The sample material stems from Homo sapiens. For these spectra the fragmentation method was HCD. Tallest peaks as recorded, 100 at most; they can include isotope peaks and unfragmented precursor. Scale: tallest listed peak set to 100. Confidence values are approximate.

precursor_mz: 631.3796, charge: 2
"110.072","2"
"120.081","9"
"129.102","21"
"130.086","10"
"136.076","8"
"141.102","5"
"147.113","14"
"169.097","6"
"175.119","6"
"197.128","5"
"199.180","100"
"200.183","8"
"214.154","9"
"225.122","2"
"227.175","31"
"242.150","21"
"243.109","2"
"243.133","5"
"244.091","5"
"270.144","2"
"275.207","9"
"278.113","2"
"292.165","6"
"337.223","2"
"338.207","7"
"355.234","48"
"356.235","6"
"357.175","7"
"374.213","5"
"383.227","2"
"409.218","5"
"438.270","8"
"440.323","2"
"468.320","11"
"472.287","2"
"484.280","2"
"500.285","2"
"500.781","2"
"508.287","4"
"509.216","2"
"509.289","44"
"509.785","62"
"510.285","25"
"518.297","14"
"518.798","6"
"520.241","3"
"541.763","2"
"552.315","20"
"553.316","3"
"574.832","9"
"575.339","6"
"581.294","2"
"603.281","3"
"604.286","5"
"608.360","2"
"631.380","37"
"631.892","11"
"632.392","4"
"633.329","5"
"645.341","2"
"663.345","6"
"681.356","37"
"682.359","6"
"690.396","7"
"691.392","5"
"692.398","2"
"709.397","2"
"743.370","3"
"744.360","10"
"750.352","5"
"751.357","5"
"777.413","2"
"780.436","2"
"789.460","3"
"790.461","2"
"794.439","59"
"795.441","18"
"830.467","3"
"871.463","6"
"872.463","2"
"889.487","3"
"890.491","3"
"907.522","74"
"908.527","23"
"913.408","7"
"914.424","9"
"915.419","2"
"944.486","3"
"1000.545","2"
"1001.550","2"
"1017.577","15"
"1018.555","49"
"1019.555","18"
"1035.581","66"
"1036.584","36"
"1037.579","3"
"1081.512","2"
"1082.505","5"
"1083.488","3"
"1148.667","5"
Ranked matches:
1) LIQLLENYKK, high
PTMs: none
Chemical formula: C59H100N14O16
Theoretical neutral mass: 1260.7442 Da
Precursor mass error: +0.4 ppm
Backbone bonds with an ion: 9 of 9
Residues whose order the peaks leave open: none
Peak labels:
y1-H2O 129.102
y1-NH3 130.086
Y immonium 136.076
y1 147.113
a2 199.180
a2 M+1 200.183
IQ-CO internal 214.154
LE-H2O internal 225.122
b2 227.175
IQ internal 242.150
LE internal 243.133
EN internal 244.091
y2 275.207
NY internal 278.113
YK internal 292.165
b3-H2O 337.223
b3-NH3 338.207
b3 355.234
b3 M+1 356.235
LEN internal 357.175
y3 438.270
a4 440.323
b4 468.320
QLLE internal 484.280
y8-H2O++ 509.289
y8-NH3++ 509.785
y8-NH3++ M+1 510.285
y8++ 518.297
y8++ M+1 518.798
LENY internal 520.241
y4 552.315
y4 M+1 553.316
y9++ 574.832
y9++ M+1 575.339
precursor++ 631.380
y5-H2O 663.345
y5 681.356
y5 M+1 682.359
y6-NH3 777.413
y6 794.439
y6 M+1 795.441
y7 907.522
y7 M+1 908.527
y8-H2O 1017.577
y8-NH3 1018.555
y8-NH3 M+1 1019.555
y8 1035.581
y8 M+1 1036.584
y8 M+2 1037.579
y9 1148.667